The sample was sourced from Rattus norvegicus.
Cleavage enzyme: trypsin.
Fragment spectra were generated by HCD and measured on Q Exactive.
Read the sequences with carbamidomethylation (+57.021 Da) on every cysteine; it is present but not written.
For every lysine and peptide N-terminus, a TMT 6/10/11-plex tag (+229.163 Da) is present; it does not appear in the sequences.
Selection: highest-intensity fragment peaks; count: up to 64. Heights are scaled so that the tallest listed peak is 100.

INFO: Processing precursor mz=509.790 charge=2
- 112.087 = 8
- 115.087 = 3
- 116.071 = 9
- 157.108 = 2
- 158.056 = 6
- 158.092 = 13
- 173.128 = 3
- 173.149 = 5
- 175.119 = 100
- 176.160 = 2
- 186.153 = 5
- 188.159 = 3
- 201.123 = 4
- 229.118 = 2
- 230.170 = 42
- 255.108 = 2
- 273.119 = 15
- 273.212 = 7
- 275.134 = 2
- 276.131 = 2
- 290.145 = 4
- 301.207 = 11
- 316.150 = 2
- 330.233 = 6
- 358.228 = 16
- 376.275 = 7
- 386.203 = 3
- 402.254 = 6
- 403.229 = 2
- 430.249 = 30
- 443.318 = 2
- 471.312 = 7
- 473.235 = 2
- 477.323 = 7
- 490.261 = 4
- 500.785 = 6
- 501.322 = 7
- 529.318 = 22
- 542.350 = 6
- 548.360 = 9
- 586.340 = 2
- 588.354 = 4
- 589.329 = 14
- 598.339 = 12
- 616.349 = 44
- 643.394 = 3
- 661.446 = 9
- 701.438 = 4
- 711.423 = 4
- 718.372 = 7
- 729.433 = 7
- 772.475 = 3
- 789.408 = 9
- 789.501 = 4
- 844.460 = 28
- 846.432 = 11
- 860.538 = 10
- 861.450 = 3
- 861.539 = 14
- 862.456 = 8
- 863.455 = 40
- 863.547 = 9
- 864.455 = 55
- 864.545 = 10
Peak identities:
175.119 → y1
290.145 → y2
403.229 → y3
490.261 → y4
589.329 → y5
718.372 → y6
301.207 → b1
430.249 → b2
529.318 → b3
616.349 → b4
729.433 → b5
844.460 → b6
157.108 → y1-H2O
158.092 → y1-NH3
273.119 → y2-NH3
386.203 → y3-NH3
473.235 → y4-NH3
598.339 → b4-H2O
711.423 → b5-H2O
273.212 → a1
402.254 → a2
501.322 → a3
588.354 → a4
701.438 → a5
500.785 → precursor-H2O(2+)
173.128 → int(SI-CO)
201.123 → int(SI)
229.118 → int(EV)
316.150 → int(EVS)
112.087 → immonium R-NH3
230.170 → whole tag
Sequences that fit:
#1 AEVSIDR - very strong
Mods: only the fixed ones; Elemental formula: C40[13C]4H76N11[15N]O15; Theoretical neutral mass: 1017.5658 Da; Intensity explained: 59%; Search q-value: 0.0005; Neutral mass: 1017.565 Da; Order not shown by the fragments: none